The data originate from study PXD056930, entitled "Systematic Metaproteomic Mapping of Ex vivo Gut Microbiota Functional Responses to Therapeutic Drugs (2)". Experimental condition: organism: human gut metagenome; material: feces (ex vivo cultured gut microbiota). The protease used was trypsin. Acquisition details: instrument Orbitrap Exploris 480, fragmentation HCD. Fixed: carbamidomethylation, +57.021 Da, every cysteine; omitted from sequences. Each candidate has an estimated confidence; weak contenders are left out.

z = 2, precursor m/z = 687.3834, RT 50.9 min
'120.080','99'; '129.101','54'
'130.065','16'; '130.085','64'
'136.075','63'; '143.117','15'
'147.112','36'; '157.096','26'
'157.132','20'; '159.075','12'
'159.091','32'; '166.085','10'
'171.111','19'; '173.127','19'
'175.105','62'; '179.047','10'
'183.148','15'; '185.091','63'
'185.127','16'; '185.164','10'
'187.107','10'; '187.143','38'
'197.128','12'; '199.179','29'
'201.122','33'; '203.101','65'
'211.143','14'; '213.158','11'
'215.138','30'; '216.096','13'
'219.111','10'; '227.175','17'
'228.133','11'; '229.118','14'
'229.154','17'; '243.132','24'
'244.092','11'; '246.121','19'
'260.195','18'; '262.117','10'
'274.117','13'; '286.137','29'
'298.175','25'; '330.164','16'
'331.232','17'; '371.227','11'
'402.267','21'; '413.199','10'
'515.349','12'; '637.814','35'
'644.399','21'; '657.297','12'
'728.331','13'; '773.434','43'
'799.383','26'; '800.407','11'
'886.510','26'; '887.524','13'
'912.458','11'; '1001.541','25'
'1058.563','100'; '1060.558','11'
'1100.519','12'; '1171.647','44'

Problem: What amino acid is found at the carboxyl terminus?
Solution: Lysine, symbol K.

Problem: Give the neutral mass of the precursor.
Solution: The calculation (m/z − 1.00728) × 2 returns 1372.752 Da.

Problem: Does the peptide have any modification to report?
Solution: No modifications to list.

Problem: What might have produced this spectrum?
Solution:
  TTLGDIEELAALK 0.99

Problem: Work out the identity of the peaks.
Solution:
mz,ion
129.101,y1-H2O+
130.085,y1-NH3+
147.112,y1+
175.105,a2+
185.091,b2-H2O+
203.101,b2+
260.195,y2+
286.137,LGD internal
298.175,b3-H2O+
331.232,y3+
402.267,y4+
515.349,y5+
644.399,y6+
773.434,y7+
886.510,y8+
1001.541,y9+
1058.563,y10+
1171.647,y11+